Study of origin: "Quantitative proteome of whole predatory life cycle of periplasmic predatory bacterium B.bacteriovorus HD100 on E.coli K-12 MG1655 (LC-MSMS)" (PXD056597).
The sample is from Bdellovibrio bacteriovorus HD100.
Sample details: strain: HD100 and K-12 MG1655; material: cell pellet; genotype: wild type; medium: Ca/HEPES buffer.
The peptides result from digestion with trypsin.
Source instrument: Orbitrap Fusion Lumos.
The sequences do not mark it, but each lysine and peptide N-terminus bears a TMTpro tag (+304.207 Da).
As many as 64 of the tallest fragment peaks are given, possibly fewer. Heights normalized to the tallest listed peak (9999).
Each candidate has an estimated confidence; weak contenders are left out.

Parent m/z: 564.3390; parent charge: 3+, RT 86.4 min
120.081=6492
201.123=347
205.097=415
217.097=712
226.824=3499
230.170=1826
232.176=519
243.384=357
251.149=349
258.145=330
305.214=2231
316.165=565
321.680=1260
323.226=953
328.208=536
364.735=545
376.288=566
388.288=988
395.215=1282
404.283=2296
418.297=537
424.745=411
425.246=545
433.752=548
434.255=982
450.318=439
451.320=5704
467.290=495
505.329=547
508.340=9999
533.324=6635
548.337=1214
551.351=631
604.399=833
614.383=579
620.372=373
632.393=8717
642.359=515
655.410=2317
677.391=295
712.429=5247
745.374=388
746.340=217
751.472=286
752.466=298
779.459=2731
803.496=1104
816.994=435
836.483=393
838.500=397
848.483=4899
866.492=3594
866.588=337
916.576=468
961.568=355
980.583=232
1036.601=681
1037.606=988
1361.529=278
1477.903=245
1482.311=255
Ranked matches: {"VEVFSLGFGK": "99%"}
PTMs: only the fixed ones
Monoisotopic mass: 1689.9951 Da
Precursor mass error: +0.0 ppm
Backbone bonds with an ion: 9 of 9
Source protein: Hypothetical zinc metalloprotease (Bd3787, Q6MGY2)
Organism: Bdellovibrio bacteriovorus
Peak identities:
  120.081 immonium F
  201.123 int SL
  205.097 int GF
  258.145 int SLG
  305.214 intact tag
  328.208 y3++
  376.288 a1
  404.283 b1
  451.320 y1
  505.329 a2
  508.340 y2
  533.324 b2
  604.399 a3
  614.383 b3-H2O
  632.393 b3
  655.410 y3
  712.429 y4
  779.459 b4
  838.500 a5
  848.483 b5-H2O
  866.492 b5
  961.568 b6-H2O
  1036.601 b7